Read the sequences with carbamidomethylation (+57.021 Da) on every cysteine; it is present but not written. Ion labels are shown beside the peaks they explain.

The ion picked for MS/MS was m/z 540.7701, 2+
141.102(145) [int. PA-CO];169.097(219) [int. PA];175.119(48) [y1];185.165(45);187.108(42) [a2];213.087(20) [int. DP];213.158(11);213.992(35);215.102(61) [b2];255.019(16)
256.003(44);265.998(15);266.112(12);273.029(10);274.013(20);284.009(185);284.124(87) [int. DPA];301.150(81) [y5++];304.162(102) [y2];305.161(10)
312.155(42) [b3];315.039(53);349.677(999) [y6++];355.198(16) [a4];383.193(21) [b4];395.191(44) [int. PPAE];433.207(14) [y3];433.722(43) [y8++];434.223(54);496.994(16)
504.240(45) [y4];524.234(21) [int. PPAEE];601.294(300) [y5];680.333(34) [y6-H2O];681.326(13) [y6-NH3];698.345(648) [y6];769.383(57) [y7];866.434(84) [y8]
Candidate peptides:
1) VDPAPPAEER	near certain
Modified residues: none | Formula: C46H73N13O17 | Calculated mass: 1079.5247 Da | Precursor mass error: +0.8 ppm | From protein: Deoxyhypusine hydroxylase (DOHH, Q9BU89) | Protein positions: 147-156 | Species: Homo sapiens | Residues whose order the peaks leave open: V1-D2

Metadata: Sample origin: Homo sapiens. Tandem mass spectra were obtained by HCD.